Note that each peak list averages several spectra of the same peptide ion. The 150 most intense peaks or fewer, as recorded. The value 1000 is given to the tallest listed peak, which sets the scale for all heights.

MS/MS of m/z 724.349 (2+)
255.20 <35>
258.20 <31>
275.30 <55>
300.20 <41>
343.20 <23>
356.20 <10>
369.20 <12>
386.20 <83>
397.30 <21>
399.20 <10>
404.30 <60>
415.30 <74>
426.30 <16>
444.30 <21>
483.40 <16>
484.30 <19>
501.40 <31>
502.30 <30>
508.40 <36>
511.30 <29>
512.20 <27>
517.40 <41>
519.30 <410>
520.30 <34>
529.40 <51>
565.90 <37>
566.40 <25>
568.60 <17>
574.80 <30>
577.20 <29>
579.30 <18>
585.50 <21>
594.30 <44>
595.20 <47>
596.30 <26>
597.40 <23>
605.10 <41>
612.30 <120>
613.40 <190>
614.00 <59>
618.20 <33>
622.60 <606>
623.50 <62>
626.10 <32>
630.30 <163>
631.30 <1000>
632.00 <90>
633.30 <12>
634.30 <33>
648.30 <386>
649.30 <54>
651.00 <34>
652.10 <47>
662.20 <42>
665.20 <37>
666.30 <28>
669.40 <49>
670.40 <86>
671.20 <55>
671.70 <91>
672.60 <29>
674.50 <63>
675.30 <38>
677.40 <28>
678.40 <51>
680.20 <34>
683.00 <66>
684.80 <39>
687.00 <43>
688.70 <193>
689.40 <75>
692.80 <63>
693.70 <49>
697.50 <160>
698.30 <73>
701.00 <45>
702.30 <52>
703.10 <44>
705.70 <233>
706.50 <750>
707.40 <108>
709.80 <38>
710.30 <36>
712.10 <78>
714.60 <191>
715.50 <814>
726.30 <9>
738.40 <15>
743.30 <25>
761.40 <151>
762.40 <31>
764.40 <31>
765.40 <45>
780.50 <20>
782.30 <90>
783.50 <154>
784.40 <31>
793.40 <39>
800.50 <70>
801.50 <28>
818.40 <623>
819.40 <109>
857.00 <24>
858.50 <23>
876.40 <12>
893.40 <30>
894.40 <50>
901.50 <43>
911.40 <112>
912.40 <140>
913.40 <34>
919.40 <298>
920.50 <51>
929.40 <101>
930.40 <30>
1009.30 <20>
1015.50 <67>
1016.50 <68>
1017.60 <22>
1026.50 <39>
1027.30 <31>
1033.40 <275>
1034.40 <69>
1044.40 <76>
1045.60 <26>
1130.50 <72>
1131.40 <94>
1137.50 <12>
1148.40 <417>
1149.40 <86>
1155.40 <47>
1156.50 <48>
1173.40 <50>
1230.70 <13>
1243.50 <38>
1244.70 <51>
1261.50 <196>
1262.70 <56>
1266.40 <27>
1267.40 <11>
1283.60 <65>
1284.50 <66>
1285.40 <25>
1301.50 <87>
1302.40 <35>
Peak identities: y2 = 275.30, b3 = 300.20, y3-H2O = 386.20, y3 = 404.30, b5-H2O = 511.30, y4 = 519.30, y4 iso1 = 520.30, b6-H2O = 612.30, b6 = 630.30, y11++ = 631.30, y5 = 648.30, y5 iso1 = 649.30, p-H2O++ = 715.50, y6-H2O = 743.30, y6 = 761.40, y6 iso1 = 762.40, b8-H2O = 782.30, y7 = 818.40, y7 iso1 = 819.40, b9-H2O = 911.40, b9-NH3 = 912.40, b9-NH3 iso1 = 913.40, y8 = 919.40, y8 iso1 = 920.50, b9 = 929.40, b9 iso1 = 930.40, y9-H2O = 1015.50, b10-H2O = 1026.50, b10-H2O iso1 = 1027.30, y9 = 1033.40, y9 iso1 = 1034.40, b10 = 1044.40, b10 iso1 = 1045.60, y10-H2O = 1130.50, y10-NH3 = 1131.40, y10 = 1148.40, y10 iso1 = 1149.40, b11-NH3 = 1156.50, y11 = 1261.50, y11 iso1 = 1262.70, b12-H2O = 1283.60, b12-NH3 = 1284.50, b12-NH3 iso1 = 1285.40, b12 = 1301.50, b12 iso1 = 1302.40
Hits:
#1 SVLDNTGLEDEQK, probability 99%
Calculated mass: 1446.6838 Da; Intensity explained: 53%; From protein: Signal recognition particle subunit srp68 (srp68, O74436)

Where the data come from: Source species: Schizosaccharomyces pombe. Precursors were fragmented using CID. Fragment tolerance: 0.5 m/z.